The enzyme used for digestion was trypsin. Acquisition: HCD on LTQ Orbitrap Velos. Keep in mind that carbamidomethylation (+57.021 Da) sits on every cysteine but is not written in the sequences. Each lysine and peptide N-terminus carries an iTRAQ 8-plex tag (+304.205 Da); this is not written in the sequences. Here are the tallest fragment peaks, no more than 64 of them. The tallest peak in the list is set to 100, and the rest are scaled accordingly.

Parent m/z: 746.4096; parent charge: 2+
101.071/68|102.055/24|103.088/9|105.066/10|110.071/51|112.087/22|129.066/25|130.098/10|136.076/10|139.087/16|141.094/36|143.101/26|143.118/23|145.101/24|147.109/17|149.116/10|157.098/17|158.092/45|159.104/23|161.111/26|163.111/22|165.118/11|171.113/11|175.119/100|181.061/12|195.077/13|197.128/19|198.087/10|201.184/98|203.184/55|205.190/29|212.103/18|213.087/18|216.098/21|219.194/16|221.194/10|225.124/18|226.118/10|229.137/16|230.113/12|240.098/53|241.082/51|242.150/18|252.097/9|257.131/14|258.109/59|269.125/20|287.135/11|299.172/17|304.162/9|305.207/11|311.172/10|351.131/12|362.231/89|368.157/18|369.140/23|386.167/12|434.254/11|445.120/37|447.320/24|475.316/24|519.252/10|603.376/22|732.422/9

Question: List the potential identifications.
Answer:
1. GLQEQLSQER, probability 99%

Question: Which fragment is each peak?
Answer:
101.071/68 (Q immonium)|102.055/24 (E immonium)|103.088/9 (none)|105.066/10 (none)|110.071/51 (none)|112.087/22 (R-NH3 immonium)|129.066/25 (none)|130.098/10 (none)|136.076/10 (none)|139.087/16 (none)|141.094/36 (none)|143.101/26 (none)|143.118/23 (none)|145.101/24 (none)|147.109/17 (none)|149.116/10 (none)|157.098/17 (none)|158.092/45 (y1-NH3)|159.104/23 (none)|161.111/26 (none)|163.111/22 (none)|165.118/11 (none)|171.113/11 (none)|175.119/100 (y1)|181.061/12 (none)|195.077/13 (none)|197.128/19 (none)|198.087/10 (none)|201.184/98 (none)|203.184/55 (none)|205.190/29 (none)|212.103/18 (none)|213.087/18 (none)|216.098/21 (none)|219.194/16 (none)|221.194/10 (none)|225.124/18 (none)|226.118/10 (none)|229.137/16 (none)|230.113/12 (none)|240.098/53 (none)|241.082/51 (none)|242.150/18 (none)|252.097/9 (none)|257.131/14 (none)|258.109/59 (none)|269.125/20 (none)|287.135/11 (y2-NH3)|299.172/17 (none)|304.162/9 (y2)|305.207/11 (tag ion)|311.172/10 (none)|351.131/12 (none)|362.231/89 (b1)|368.157/18 (internal QEQ-H2O)|369.140/23 (none)|386.167/12 (internal QEQ)|434.254/11 (none)|445.120/37 (none)|447.320/24 (a2)|475.316/24 (b2)|519.252/10 (y4)|603.376/22 (b3)|732.422/9 (b4)

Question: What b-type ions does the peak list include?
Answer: b1, b2, b3 and b4.

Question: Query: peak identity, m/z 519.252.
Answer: m/z: 519.252 | Ion: y4 | Description: the last 4 residues (SQER), charge 1+

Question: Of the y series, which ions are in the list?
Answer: y1, y2 and y4.